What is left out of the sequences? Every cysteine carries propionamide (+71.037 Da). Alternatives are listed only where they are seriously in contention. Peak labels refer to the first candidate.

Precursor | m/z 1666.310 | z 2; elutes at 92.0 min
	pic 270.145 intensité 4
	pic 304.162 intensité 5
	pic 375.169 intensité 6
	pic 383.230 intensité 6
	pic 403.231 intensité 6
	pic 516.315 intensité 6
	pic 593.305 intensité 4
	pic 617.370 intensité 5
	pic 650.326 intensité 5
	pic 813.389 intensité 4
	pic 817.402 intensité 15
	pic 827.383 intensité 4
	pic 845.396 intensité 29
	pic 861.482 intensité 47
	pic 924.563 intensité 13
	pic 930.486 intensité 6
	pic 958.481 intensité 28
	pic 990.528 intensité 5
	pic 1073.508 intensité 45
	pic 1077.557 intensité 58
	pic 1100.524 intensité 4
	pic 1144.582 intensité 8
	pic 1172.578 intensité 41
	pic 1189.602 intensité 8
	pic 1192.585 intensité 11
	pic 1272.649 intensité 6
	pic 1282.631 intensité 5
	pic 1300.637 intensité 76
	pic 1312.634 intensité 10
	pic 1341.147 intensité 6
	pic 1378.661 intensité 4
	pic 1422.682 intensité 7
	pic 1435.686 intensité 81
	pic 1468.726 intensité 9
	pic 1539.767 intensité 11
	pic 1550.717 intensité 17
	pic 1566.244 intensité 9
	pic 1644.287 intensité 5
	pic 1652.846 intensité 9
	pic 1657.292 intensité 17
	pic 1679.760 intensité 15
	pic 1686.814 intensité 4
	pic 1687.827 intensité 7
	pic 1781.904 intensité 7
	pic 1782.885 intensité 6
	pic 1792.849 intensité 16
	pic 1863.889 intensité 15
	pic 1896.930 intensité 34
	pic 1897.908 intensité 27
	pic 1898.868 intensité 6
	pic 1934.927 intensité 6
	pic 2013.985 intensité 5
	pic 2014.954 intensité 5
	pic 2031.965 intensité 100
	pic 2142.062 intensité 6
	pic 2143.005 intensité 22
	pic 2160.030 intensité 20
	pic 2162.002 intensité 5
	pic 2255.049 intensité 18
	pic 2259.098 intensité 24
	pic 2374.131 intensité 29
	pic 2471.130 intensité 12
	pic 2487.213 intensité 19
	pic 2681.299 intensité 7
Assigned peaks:
y18: 2031.965
y12: 1435.686
b11: 1300.637
y9: 1077.557
y7: 861.482
b9: 1073.508
b10: 1172.578
b17: 1896.930
b7: 845.396
y21: 2374.131
b8: 958.481
y20: 2259.098
y19-NH3: 2143.005
y19: 2160.030
y22: 2487.213
b20: 2255.049
prec-H2O++: 1657.292
y13: 1550.717
y15: 1792.849
a7: 817.402
y16: 1863.889
y14: 1679.760
b22: 2471.130
b14: 1539.767
y10: 1192.585
y23++: 1312.634
b15: 1652.846
b13: 1468.726
y27++: 1566.244
a10: 1144.582
b16: 1781.904
y24: 2681.299
y25++: 1422.682
y3: 403.231
y24++: 1341.147
y17: 1934.927
b3: 375.169
a11: 1272.649
a8: 930.486
y4: 516.315
y2: 304.162
y8: 990.528
b11-H2O: 1282.631
y18-NH3: 2014.954
y5: 617.370
b7-H2O: 827.383
y11: 1378.661
Leading candidate: TVCIYGHLDVQPAALEDGWDSEPFTLVER (99%)
PTMs: only the fixed ones; Molecular formula: C149H223N37O48S; Monoisotopic mass: 3330.5867 Da; Matched intensity: 89%; Cleavages seen: 25 of 28; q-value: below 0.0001; Source protein: Cytosolic non-specific dipeptidase (CNDP2, Q96KP4); Position in protein: 93-121; Precursor neutral mass: 3330.605 Da; Order taken from the database: T1-V2, P23-F24, E28-R29

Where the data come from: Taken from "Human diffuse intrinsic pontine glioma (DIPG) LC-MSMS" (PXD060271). This one is from Homo sapiens. The digesting enzyme was trypsin. The peptide ions were fragmented by HCD; the mass spectrometer was Q Exactive HF.